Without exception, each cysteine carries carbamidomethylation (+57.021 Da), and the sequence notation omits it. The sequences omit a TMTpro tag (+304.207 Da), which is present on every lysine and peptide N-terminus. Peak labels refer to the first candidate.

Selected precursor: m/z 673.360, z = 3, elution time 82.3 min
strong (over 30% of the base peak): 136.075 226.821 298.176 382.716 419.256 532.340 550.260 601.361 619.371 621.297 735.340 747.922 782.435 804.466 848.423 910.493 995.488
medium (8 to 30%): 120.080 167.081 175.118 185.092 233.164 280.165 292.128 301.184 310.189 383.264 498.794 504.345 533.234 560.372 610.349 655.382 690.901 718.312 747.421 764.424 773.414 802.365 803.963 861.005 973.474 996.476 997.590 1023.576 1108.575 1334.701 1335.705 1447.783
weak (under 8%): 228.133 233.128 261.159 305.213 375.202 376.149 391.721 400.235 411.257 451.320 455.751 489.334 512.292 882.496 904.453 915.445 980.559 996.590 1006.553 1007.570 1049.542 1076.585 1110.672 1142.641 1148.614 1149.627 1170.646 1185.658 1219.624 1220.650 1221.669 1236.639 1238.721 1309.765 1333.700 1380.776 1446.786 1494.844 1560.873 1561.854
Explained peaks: 175.118 = y1 +R, 550.260 = y4 +PYD, 621.297 = y5 +A, 735.340 = y6 +N, 848.423 = y7 +I, 995.488 = y8 +F, 1108.575 = y9 +L, 1236.639 = y10 +Q, 419.256 = b1 +N, 532.340 = b2 +I, 619.371 = b3 +S, 782.435 = b4 +Y, 910.493 = b5 +Q, 1023.576 = b6 +L, 1170.646 = b7 +F, 533.234 = y4-NH3, 718.312 = y6-NH3, 601.361 = b3-H2O, 764.424 = b4-H2O, 1006.553 = b6-NH3, 504.345 = a2, 882.496 = a5, 228.133 = IN internal, 233.164 = LF-CO internal, 261.159 = LF internal, 292.128 = YQ internal, 375.202 = FIN internal, 376.149 = PYD internal, 120.080 = immonium F, 136.075 = immonium Y, 305.213 = intact tag
Candidate sequences:
1. NISYQLFINAPYDR	0.99
Molecular formula: C87[13C]7H141N21[15N]2O26
Theoretical neutral mass: 2017.0594 Da
Share of listed intensity explained: 60%
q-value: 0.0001
Residues whose order the peaks leave open: P11-D13
Likely also present: TGFYMSLIGTPDEQR/3 at m/z 673.68, with 610.349 = b3, 773.414 = b4, 802.365 = y7, 904.453 = b5, 915.445 = y8

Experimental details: The peptides come from proteins digested with trypsin. What were the spectra measured on? Orbitrap Fusion Lumos.